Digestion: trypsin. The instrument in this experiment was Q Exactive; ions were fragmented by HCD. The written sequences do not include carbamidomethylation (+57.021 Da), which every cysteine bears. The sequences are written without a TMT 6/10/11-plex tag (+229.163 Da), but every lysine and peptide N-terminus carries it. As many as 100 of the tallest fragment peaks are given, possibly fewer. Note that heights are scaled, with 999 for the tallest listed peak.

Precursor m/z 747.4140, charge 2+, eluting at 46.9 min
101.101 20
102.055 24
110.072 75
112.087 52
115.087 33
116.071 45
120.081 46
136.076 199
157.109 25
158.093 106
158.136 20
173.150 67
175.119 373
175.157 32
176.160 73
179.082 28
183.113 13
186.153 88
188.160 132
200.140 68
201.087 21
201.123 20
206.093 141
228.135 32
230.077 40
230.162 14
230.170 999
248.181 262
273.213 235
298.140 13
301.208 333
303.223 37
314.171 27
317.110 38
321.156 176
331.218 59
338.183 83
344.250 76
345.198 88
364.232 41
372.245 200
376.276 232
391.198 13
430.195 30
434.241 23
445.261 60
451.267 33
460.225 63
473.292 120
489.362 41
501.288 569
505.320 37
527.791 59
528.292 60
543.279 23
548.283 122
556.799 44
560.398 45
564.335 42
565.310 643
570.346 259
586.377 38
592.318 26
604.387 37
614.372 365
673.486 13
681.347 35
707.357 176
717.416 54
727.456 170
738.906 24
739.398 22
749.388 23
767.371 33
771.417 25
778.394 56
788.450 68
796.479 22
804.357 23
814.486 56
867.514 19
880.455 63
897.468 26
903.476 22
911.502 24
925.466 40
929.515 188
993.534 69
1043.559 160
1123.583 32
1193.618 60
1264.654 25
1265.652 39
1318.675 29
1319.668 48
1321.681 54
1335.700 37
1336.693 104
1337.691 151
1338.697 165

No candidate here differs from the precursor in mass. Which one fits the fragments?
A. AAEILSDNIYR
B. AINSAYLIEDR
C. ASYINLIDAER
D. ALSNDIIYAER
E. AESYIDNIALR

A, namely AAEILSDNIYR.

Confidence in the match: 0.99
Peak annotations: 230.170 is intact tag, 565.310 is y4, 501.288 is b3, 175.119 is y1, 614.372 is b4, 301.208 is b1, 273.213 is a1, 372.245 is b2, 136.076 is imm(Y), 929.515 is b7, 321.156 is y2-NH3, 727.456 is b5, 1043.559 is b8, 548.283 is y4-NH3, 473.292 is a3, 158.093 is y1-NH3, 338.183 is y2, 344.250 is a2, 993.534 is y8, 200.140 is NI-CO internal, 880.455 is y7, 1193.618 is y10, 814.486 is b6, 112.087 is imm(R-NH3), 230.077 is DN internal, 317.110 is SDN internal, 586.377 is a4, 451.267 is y3, 767.371 is y6, 228.135 is NI internal, 430.195 is LSDN internal, 314.171 is AEI internal, 157.109 is y1-H2O, 911.502 is b7-H2O, 738.906 is parent-NH3^2+, 102.055 is imm(E), 434.241 is y3-NH3, 796.479 is b6-H2O, 201.087 is AE internal, 201.123 is LS internal, 391.198 is NIY internal, 183.113 is LS-H2O internal